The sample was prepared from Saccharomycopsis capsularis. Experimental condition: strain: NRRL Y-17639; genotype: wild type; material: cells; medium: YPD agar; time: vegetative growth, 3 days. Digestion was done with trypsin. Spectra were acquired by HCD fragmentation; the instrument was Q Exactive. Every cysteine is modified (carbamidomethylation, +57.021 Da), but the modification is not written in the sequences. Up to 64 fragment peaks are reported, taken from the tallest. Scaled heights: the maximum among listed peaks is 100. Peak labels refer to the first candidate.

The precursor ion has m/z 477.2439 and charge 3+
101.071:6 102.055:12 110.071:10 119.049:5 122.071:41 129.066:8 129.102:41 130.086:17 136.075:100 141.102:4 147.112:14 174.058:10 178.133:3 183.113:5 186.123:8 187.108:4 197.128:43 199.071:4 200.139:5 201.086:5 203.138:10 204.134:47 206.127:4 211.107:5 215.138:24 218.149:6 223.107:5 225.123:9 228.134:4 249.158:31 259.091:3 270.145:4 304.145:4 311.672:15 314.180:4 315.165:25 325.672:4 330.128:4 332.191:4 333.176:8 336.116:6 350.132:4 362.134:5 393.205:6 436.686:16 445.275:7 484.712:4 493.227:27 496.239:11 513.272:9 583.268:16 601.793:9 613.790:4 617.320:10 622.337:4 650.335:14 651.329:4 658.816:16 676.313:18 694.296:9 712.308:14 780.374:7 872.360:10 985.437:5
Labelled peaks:
- y_1 +K, 147.112
- y_2 +G, 204.134
- y_3 +Q, 332.191
- y_4 +L, 445.275
- y_6 +GD, 617.320
- y_7 +Y, 780.374
- y_10++ +ERH, 601.793
- y_11++ +N, 658.816
- b_2 +LN, 228.134
- b_4 +ER, 513.272
- b_5 +H, 650.335
- b_5++, 325.672
- b_8 +YGD, 985.437
- b_8++, 493.227
- b_10++ +LQ, 613.790
- y_1-H2O, 129.102
- y_1-NH3, 130.086
- y_2-H2O, 186.123
- y_2-NH3, 187.108
- y_3-H2O, 314.180
- y_3-NH3, 315.165
- b_2-NH3, 211.107
- b_4-NH3, 496.239
- b_8-NH3++, 484.712
- a_2, 200.139
- a_5, 622.337
- int(YGD), 336.116
- imm Q, 101.071
- imm E, 102.055
- imm H, 110.071
- imm Y, 136.075
ID: LNERHYGDLQGK (prob. 99%)
Elemental formula: C61H96N20O20; Explained intensity: 55%; Bonds covered: 9 of 11; Protein: phosphoglycerate mutase (2,3-diphosphoglycerate-dependent) (DASC09_027150, A0AAV5QM16); Protein positions: 86-97; Neutral mass: 1428.710 Da